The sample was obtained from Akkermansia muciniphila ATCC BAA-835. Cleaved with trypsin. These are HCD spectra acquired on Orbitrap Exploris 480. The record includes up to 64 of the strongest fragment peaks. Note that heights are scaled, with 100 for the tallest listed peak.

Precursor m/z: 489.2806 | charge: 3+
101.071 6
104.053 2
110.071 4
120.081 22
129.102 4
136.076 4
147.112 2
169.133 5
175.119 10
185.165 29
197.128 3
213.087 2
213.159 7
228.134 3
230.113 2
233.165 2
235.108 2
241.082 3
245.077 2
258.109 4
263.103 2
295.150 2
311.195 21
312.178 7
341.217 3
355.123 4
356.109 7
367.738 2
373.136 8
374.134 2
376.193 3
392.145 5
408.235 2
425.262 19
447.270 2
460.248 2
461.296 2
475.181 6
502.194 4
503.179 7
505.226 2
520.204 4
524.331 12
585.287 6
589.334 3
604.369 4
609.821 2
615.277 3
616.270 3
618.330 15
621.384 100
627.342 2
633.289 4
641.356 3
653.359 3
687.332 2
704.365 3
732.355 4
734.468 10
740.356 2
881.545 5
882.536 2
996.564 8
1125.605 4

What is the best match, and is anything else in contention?
LVQEDFLPVLHR (0.90)

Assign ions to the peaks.
175.12: y1, 312.18: y2, 425.26: y3, 524.33: y4, 621.38: y5, 311.20: y5++, 734.47: y6, 367.74: y6++, 881.55: y7, 996.56: y8, 1125.61: y9, 627.34: y10++, 213.16: b2, 341.22: b3, 585.29: b5, 732.36: b6, 295.15: y2-NH3, 408.24: y3-NH3, 618.33: y10-H2O++, 185.17: a2, 704.37: a6, 169.13: int(PV-CO), 197.13: int(PV), 228.13: int(VQ), 230.11: int(QE-CO), 235.11: int(DF-CO), 245.08: int(ED), 258.11: int(QE), 263.10: int(DF), 355.12: int(QED-H2O), 373.14: int(QED), 374.13: int(EDF-H2O), 392.15: int(EDF), 447.27: int(PVLH), 505.23: int(EDFL), 520.20: int(QEDF), 101.07: immonium Q, 110.07: immonium H, 120.08: immonium F

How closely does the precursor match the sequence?
Expected m/z 489.2769; deviation +7.5 ppm.